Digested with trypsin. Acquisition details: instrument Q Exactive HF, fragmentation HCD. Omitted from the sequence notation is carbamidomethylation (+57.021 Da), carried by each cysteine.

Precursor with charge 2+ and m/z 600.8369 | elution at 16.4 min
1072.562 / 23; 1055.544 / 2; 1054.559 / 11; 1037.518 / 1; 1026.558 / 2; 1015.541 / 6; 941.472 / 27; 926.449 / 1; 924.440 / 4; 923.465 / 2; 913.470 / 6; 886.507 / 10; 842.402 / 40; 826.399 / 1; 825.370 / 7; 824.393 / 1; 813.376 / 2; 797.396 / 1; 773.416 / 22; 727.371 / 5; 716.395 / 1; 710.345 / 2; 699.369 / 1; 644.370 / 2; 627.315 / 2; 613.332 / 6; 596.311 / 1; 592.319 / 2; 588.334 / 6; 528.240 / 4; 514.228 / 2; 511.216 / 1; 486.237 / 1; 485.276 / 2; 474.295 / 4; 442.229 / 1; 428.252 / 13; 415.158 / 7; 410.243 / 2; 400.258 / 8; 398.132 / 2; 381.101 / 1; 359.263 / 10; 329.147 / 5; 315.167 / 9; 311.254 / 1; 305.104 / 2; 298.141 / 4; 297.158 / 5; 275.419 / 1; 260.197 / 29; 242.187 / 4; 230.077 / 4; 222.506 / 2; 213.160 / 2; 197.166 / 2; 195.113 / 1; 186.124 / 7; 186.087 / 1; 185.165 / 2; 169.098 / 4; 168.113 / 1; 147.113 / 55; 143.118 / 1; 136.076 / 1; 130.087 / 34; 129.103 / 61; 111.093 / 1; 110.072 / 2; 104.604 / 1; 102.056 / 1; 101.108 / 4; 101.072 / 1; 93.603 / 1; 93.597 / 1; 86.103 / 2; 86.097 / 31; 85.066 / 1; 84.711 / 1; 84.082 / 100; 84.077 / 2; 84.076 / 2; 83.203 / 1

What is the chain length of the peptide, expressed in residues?
Length: 11 residues.

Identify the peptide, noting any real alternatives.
{"KGELGQNDVIK": "confident"}

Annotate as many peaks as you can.
147.113	y1
260.197	y2
359.263	y3
474.295	y4
588.334	y5
716.395	y6
773.416	y7
886.507	y8
1015.541	y9
1072.562	y10
186.124	b2
315.167	b3
428.252	b4
485.276	b5
613.332	b6
727.371	b7
842.402	b8
941.472	b9
1054.559	b10
129.103	y1-H2O
130.087	y1-NH3
242.187	y2-H2O
699.369	y6-NH3
1055.544	y10-NH3
168.113	b2-H2O
169.098	b2-NH3
297.158	b3-H2O
298.141	b3-NH3
410.243	b4-H2O
596.311	b6-NH3
710.345	b7-NH3
824.393	b8-H2O
825.370	b8-NH3
923.465	b9-H2O
924.440	b9-NH3
1037.518	b10-NH3
101.108	a1
400.258	a4
913.470	a9
1026.558	a10
592.319	prec-NH3^2
185.165	int(VI-CO)
186.087	int(GQ)
213.160	int(VI)
230.077	int(ND)
329.147	int(NDV)
415.158	int(GQND)
442.229	int(NDVI)
84.082	immonium K-NH3
86.097	immonium L/I
101.072	immonium Q
102.056	immonium E